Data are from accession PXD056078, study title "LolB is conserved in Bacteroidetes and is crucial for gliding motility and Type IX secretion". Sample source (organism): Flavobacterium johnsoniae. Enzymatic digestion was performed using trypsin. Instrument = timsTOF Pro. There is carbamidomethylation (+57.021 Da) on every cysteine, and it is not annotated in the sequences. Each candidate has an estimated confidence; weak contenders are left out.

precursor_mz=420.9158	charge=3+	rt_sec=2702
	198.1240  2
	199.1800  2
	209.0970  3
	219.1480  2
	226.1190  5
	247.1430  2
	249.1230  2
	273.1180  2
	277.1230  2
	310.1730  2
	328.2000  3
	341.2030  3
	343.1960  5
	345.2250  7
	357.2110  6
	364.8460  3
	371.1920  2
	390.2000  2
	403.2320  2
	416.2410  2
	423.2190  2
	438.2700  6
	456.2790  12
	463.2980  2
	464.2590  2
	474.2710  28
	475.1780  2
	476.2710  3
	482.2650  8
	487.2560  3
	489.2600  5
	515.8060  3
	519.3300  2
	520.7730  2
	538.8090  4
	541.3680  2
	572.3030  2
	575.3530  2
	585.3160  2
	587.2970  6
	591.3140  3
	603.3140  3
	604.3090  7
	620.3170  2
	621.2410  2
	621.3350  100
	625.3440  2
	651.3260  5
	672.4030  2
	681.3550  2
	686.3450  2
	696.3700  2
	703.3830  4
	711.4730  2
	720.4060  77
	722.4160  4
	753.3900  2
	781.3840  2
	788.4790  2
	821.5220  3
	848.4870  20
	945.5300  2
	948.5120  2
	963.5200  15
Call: ALLDKVFELGR (confidence 99%)
Theoretical neutral mass: 1259.7238 Da
Intensity explained: 73%
Backbone bonds with an ion: 7 of 10
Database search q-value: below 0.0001
Species: Flavobacterium johnsoniae
Measured neutral mass: 1259.726 Da
Residues the ladder does not order: A1-L2, L9-R11
Annotation: 621.3350: y5, 720.4060: y6, 474.2710: y4, 848.4870: y7, 963.5200: y8, 456.2790: internal LDKV, 482.2650: y8²⁺, 604.3090: y5-NH3, 345.2250: y3, 357.2110: internal LDK, 343.1960: internal DKV, 538.8090: y9²⁺, 703.3830: y6-NH3, 328.2000: y3-NH3, 603.3140: y5-H2O, 945.5300: y8-H2O, 219.1480: internal VF-CO, 247.1430: internal VF, 416.2410: y7-NH3²⁺, 390.2000: internal FEL